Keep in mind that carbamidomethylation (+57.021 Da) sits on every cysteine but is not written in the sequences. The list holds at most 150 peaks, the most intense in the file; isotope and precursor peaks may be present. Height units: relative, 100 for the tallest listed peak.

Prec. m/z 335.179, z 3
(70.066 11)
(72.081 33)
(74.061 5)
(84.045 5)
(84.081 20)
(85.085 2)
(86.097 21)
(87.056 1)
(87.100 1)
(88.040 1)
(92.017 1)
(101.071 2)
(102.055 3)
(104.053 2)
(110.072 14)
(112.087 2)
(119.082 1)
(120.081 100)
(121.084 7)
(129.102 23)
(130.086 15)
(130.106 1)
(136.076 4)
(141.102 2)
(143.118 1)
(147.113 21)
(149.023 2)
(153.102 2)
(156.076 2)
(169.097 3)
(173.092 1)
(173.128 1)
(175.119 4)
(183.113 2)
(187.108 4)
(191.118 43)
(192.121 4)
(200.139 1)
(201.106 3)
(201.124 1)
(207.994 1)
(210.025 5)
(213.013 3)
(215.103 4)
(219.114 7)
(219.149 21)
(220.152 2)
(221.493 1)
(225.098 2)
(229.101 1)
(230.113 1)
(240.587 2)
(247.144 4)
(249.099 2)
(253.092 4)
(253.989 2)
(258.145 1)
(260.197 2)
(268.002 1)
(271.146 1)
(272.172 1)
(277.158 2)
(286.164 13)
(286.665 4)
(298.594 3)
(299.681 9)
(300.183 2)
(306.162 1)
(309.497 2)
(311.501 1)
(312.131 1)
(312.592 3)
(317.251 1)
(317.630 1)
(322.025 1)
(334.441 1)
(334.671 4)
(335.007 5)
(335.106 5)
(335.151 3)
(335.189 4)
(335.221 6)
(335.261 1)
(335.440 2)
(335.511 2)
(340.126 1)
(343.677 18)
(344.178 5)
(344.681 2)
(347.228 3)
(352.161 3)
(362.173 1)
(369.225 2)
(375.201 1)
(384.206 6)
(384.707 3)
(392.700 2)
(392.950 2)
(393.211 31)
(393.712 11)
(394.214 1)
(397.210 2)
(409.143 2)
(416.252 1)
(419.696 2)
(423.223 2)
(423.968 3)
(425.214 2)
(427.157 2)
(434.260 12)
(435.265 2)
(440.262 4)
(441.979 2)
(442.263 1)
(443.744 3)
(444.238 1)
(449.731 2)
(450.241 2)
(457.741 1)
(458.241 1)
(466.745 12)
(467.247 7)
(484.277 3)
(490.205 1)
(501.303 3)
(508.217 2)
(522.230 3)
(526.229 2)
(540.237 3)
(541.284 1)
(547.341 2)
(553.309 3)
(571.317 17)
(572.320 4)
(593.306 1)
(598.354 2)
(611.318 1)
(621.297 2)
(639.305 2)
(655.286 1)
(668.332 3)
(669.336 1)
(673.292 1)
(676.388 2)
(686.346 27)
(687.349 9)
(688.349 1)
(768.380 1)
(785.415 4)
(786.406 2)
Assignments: 147.113 y1, 74.061 y1^2+, 260.197 y2, 347.228 y3, 434.260 y4, 571.317 y5, 286.164 y5^2+, 686.346 y6, 343.677 y6^2+, 785.415 y7, 393.211 y7^2+, 466.745 y8^2+, 311.501 y8^3+, 219.114 b2, 129.102 y1-H2O, 130.086 y1-NH3, 416.252 y4-H2O, 553.309 y5-H2O, 277.158 y5-H2O^2+, 668.332 y6-H2O, 384.206 y7-H2O^2+, 457.741 y8-H2O^2+, 191.118 a2, 173.128 internal SL-CO, 183.113 internal SL-H2O, 187.108 internal VD-CO, 201.124 internal SL, 215.103 internal VD, 219.149 internal FV-CO, 225.098 internal HS, 247.144 internal FV, 253.092 internal DH, 312.131 internal HSS, 340.126 internal DHS, 352.161 internal VDH, 362.173 internal FVD, 425.214 internal HSSL, 427.157 internal DHSS, 72.081 Imm-V, 84.081 Imm-K-NH3, 86.097 Imm-L/I, 88.040 Imm-D, 110.072 Imm-H, 120.081 Imm-F, 85.085 Imm-K-NH3 isotope, 87.100 Imm-L/I isotope, 121.084 Imm-F isotope, 130.106 y1-H2O isotope, 192.121 a2 isotope, 220.152 internal FV-CO isotope, 286.665 y5^2+ isotope, 344.178 y6^2+ isotope, 344.681 y6^2+ 2nd isotope, 384.707 y7-H2O^2+ isotope, 393.712 y7^2+ isotope, 394.214 y7^2+ 2nd isotope, 435.265 y4 isotope, 467.247 y8^2+ isotope, 572.320 y5 isotope, 669.336 y6-H2O isotope, 687.349 y6 isotope, 688.349 y6 2nd isotope
Proposed peptide: AFVDHSSLK (near certain, 99%)
PTMs: none; Chemical formula: C45H70N12O14; Intensity explained: 74%; Cleavages seen: 8 of 8; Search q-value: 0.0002

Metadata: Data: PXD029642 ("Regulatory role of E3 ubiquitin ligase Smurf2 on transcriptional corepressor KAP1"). Material from Homo sapiens was analysed. The sample: strain: HEK293T; material: cells; genotype: FLAG-KAP1 overexpression. Cleaved with trypsin. Fragmentation: HCD; instrument: Q Exactive.